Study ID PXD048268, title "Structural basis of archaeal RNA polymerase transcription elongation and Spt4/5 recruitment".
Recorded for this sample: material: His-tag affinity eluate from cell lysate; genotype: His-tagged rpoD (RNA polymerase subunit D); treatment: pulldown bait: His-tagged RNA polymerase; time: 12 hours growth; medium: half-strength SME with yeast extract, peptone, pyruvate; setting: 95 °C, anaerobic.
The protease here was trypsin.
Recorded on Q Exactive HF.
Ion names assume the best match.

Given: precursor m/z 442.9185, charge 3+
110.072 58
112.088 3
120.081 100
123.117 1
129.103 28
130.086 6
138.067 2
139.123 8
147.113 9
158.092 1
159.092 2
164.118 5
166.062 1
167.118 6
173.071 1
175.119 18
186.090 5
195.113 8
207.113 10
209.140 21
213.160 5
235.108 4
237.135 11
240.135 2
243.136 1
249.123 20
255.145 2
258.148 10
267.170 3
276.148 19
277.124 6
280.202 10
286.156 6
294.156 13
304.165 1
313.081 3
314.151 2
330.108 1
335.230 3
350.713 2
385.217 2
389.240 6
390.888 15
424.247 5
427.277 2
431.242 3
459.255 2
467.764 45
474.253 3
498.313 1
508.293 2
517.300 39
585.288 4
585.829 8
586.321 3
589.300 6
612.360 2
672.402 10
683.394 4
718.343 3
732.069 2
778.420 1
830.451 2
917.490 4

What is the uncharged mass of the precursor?
The neutral mass is 1325.734 Da, from (m/z − 1.00728) × 3.

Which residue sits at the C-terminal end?
Arginine (R)

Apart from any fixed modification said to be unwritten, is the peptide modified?
No modifications to list.

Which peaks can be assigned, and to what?
175.12 -> y(1); 350.71 -> y(6)++; 424.25 -> y(7)++; 467.76 -> y(8)++; 517.30 -> y(9)++; 585.83 -> y(10)++; 390.89 -> y(10)+++; 294.16 -> b(3); 158.09 -> y(1)-NH3; 427.28 -> y(3)-NH3; 498.31 -> y(4)-NH3; 612.36 -> y(5)-NH3; 683.39 -> y(6)-NH3; 917.49 -> y(8)-NH3; 459.26 -> y(8)-NH3++; 508.29 -> y(9)-H2O++; 276.15 -> b(3)-H2O; 129.10 -> a(2); 207.11 -> internal SF-CO; 209.14 -> internal VH-CO; 235.11 -> internal SF; 237.14 -> internal VH; 110.07 -> imm(H); 112.09 -> imm(R-NH3); 120.08 -> imm(F)

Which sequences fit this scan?
GVHVSFANALRR - 99%